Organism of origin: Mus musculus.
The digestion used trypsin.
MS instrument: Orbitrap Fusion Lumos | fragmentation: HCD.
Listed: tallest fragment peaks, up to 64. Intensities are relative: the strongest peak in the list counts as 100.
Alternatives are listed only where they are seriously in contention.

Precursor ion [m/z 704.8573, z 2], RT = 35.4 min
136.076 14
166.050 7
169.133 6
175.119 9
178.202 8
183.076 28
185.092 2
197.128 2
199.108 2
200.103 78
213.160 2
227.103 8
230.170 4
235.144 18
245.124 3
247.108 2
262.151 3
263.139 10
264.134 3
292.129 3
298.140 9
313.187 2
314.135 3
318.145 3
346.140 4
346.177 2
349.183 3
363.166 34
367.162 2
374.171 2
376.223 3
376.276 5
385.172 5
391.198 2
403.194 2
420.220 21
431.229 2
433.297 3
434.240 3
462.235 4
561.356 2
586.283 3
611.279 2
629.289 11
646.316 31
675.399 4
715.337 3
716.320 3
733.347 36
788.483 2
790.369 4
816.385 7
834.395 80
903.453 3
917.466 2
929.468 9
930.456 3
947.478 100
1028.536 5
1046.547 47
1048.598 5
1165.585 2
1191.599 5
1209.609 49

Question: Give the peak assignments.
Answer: 175.119 y1 | 262.151 y2 | 349.183 y3 | 420.220 y4 | 646.316 y6 | 733.347 y7 | 834.395 y8 | 947.478 y9 | 1046.547 y10 | 1209.609 y11 | 200.103 b2 | 363.166 b3 | 462.235 b4 | 245.124 y2-NH3 | 403.194 y4-NH3 | 629.289 y6-NH3 | 715.337 y7-H2O | 716.320 y7-NH3 | 816.385 y8-H2O | 929.468 y9-H2O | 930.456 y9-NH3 | 1028.536 y10-H2O | 1191.599 y11-H2O | 183.076 b2-NH3 | 346.140 b3-NH3 | 434.240 a4 | 185.092 internal SP | 199.108 internal PE-CO | 213.160 internal VL | 227.103 internal PE | 235.144 internal YV-CO | 263.139 internal YV | 264.134 internal QY-CO | 292.129 internal QY | 298.140 internal PEA | 314.135 internal SPE | 376.223 internal YVL | 385.172 internal SPEA | 391.198 internal QYV | 136.076 Imm-Y

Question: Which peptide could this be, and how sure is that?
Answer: AQYVLTSPEASSR
P(correct): 99%
Other candidates: n/a

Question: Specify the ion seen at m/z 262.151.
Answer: The m/z 262.151 peak is y2, meaning the last 2 residues (SR), charge 1+.

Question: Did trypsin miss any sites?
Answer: It has none.

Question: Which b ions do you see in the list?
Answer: b2, b3 and b4.